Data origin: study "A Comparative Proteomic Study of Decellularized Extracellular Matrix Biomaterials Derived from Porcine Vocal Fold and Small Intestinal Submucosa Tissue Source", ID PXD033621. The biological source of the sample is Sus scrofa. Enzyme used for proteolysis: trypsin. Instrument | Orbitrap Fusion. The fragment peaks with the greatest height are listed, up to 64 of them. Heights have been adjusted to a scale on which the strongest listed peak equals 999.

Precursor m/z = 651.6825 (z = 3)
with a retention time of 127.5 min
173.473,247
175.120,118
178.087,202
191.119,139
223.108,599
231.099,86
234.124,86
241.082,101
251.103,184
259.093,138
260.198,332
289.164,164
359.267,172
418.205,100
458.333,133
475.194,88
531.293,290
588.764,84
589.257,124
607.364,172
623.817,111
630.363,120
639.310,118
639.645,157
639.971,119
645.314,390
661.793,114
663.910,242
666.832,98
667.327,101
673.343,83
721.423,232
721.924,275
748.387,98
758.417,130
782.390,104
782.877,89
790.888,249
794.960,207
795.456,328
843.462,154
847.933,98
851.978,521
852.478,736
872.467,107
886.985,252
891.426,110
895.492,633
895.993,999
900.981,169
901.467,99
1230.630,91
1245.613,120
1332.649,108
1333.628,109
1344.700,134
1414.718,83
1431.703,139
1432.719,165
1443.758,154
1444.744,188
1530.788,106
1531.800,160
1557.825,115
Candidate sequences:
- YSNFDILRDELEVVLK 99%
Modified residues: none
Molecular formula: C89H141N21O28
Calculated monoisotopic mass: 1952.0255 Da
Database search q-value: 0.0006
Observed mass: 1952.026 Da
Stretches of unproven order: L7-E12, L15-K16
Annotation:
223.108 → a2
251.103 → b2
260.198 → y2
359.267 → y3
458.333 → y4
607.364 → y10^2
663.910 → y11^2
721.423 → y12^2
721.924 → y12^2 iso1
794.960 → y13^2
795.456 → y13^2 iso1
843.462 → y14-NH3^2
851.978 → y14^2
852.478 → y14^2 iso1
886.985 → y15-NH3^2
895.492 → y15^2
895.993 → y15^2 iso1